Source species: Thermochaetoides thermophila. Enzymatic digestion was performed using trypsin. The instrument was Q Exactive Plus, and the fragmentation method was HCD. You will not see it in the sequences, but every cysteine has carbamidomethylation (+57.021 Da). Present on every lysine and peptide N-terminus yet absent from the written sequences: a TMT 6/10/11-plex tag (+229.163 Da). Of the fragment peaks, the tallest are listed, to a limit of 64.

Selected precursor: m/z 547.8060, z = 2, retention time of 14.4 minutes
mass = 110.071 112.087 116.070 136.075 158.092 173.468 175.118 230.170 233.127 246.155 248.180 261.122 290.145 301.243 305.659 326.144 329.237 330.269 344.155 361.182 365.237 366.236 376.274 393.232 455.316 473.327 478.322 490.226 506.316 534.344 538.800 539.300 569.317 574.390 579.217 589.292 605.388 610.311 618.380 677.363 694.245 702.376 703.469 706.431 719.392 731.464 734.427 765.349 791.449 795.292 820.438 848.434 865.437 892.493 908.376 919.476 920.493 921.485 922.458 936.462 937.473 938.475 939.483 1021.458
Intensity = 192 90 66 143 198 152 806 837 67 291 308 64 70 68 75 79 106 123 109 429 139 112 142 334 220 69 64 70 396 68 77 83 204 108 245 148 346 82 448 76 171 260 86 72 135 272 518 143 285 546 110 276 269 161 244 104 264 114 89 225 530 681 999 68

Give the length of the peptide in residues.
It has 7 residues.

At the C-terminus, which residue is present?
Arginine, symbol R.

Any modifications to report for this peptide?
None.

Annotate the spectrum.
175.118: y1
361.182: y3
490.226: y4
589.292: y5
702.376: y6
393.232: b1
506.316: b2
605.388: b3
734.427: b4
791.449: b5
920.493: b6
158.092: y1-NH3
344.155: y3-NH3
365.237: a1
478.322: a2
706.431: a4
892.493: a6
538.800: p-H2O++
112.087: imm R-NH3
136.075: imm Y
230.170: whole tag
539.300: p-H2O++ 13C

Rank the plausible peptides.
YIVEGER
P(correct): 99%
Another precursor seems to contribute: VFENEAR, charge 2, m/z 547.29; its peaks: y2 246.155, b4 719.392, y6 765.349, b5 848.434, b6 919.476